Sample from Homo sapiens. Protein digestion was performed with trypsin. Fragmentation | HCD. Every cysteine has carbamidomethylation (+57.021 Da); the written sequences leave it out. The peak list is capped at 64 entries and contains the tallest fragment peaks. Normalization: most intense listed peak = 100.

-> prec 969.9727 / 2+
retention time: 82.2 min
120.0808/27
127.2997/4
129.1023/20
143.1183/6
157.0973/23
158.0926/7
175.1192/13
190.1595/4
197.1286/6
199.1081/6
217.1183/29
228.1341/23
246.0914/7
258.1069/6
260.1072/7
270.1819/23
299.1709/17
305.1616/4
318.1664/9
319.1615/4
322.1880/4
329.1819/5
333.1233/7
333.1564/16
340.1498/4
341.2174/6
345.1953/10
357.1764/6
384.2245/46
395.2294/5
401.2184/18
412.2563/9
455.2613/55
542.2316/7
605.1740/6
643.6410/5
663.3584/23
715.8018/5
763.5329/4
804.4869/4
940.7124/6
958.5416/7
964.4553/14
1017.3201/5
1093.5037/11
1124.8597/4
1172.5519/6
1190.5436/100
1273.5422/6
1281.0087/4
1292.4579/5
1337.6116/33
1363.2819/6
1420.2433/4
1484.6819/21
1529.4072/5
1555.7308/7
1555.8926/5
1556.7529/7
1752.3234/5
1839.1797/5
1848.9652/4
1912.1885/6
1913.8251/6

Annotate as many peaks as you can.
175.1192  y1 +R
322.1880  y2 +F
663.3584  y5 +QVN
964.4553  y8 +GED
1190.5436  y10 +PE
1337.6116  y11 +F
1484.6819  y12 +F
1555.7308  y13 +A
157.0973  b1 +[+43.0058]-I
270.1819  b2 +I
384.2245  b3 +N
455.2613  b4 +A
158.0926  y1-17
305.1616  y2-17
129.1023  a1
228.1341  int IN
299.1709  int INA
333.1564  int NAF
120.0808  F immonium

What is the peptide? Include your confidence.
[+43.0058]-IINAFFPEGEDQVNFR
Chance of being right: 99%

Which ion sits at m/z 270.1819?
The ion at m/z 270.1819 is b2, corresponding to the first 2 residues (II), charge 1+.

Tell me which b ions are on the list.
b1, b2, b3 and b4.